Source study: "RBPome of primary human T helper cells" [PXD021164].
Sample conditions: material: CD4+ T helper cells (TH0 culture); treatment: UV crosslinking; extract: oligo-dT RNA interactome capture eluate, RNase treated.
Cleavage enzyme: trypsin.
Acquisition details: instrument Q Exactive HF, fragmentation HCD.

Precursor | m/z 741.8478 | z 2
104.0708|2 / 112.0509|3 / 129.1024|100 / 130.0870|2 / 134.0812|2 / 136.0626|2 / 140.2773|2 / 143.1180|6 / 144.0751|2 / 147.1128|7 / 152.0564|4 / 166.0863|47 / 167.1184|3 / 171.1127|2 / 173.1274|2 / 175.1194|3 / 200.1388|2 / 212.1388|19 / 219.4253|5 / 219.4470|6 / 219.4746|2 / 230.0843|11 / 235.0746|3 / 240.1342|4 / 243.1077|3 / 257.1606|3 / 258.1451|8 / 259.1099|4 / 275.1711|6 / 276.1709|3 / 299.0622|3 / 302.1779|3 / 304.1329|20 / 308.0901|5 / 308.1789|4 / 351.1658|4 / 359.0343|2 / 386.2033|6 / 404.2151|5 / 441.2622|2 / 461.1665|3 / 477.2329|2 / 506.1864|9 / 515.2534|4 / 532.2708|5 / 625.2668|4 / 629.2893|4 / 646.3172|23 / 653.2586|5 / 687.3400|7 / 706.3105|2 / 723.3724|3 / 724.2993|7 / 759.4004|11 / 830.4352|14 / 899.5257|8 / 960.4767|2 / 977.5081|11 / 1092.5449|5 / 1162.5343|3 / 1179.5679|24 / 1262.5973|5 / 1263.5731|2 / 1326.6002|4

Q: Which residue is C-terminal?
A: Lysine, i.e. K.

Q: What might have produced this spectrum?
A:
- [Carbamidomethyl]-VM[Oxidation]SDFAINQEQK (0.90)

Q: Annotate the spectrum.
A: 147.1128 -> y1, 275.1711 -> y2, 404.2151 -> y3, 532.2708 -> y4, 646.3172 -> y5, 759.4004 -> y6, 830.4352 -> y7, 977.5081 -> y8, 1092.5449 -> y9, 1179.5679 -> y10, 1326.6002 -> y11, 304.1329 -> b2, 506.1864 -> b4, 653.2586 -> b5, 724.2993 -> b6, 130.0870 -> y1-NH3, 257.1606 -> y2-H2O, 258.1451 -> y2-NH3, 386.2033 -> y3-H2O, 515.2534 -> y4-NH3, 629.2893 -> y5-NH3, 960.4767 -> y8-NH3, 1162.5343 -> y10-NH3, 1262.5973 -> y11-CH4SO, 240.1342 -> b2-CH4SO, 129.1024 -> a1, 625.2668 -> a5, 235.0746 -> internal M[Oxidation]S, 243.1077 -> internal NQ

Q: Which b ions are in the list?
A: b2, b4, b5 and b6.

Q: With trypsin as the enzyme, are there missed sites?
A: No.

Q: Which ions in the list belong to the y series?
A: y1, y2, y3, y4, y5, y6, y7, y8, y9, y10 and y11.

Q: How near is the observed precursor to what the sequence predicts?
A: The error is -0.7 ppm, given a calculated m/z of 741.8483.